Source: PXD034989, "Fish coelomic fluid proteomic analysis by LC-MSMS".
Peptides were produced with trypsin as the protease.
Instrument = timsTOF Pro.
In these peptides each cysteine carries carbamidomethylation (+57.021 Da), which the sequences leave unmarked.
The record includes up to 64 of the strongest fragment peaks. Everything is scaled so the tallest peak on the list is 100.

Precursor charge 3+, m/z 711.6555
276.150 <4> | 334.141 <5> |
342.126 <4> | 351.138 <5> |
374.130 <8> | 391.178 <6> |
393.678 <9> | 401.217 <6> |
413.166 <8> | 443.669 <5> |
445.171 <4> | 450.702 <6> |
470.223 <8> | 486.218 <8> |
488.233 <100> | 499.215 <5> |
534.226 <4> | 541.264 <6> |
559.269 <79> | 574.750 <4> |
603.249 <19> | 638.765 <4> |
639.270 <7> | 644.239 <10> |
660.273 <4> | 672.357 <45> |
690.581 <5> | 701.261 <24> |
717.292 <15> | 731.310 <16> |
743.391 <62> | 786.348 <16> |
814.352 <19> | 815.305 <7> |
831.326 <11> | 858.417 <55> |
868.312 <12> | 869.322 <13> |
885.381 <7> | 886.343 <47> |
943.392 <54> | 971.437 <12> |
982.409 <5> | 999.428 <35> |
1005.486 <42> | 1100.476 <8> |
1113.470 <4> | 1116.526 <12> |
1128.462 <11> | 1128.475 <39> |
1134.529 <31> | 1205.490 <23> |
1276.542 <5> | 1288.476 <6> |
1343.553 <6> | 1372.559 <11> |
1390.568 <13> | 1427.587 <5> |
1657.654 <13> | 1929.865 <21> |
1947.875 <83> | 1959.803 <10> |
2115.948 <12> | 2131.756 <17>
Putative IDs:
- ANPDRCDGIEFDAIAPDEK (0.99)
Modifications: only the fixed ones; Formula: C89H137N25O34S; Monoisotopic mass: 2131.9480 Da; Precursor mass error: -1.6 ppm; Intensity explained: 71%; Bond coverage: 11 of 18; Neutral mass: 2131.945 Da; Order taken from the database: A1-N2, P3-G8, E18-K19
What each peak is:
m/z 276.150: y2
m/z 334.141: internal FDA
m/z 342.126: internal PDE
m/z 391.178: y3
m/z 413.166: internal APDE
m/z 443.669: b8 2+
m/z 470.223: y4-H2O
m/z 488.233: y4
m/z 541.264: y5-H2O
m/z 559.269: y5
m/z 644.239: internal PDRCD
m/z 672.357: y6
m/z 701.261: internal PDRCDG
m/z 731.310: b13 2+
m/z 743.391: y7
m/z 814.352: b15-H2O 2+
m/z 858.417: y8
m/z 869.322: b8-NH3
m/z 886.343: b8
m/z 971.437: a9
m/z 982.409: b9-NH3
m/z 999.428: b9
m/z 1005.486: y9
m/z 1100.476: a10
m/z 1116.526: y10-H2O
m/z 1128.475: b10
m/z 1134.529: y10
m/z 1372.559: b12-H2O
m/z 1390.568: b12
m/z 1929.865: y17-H2O
m/z 1947.875: y17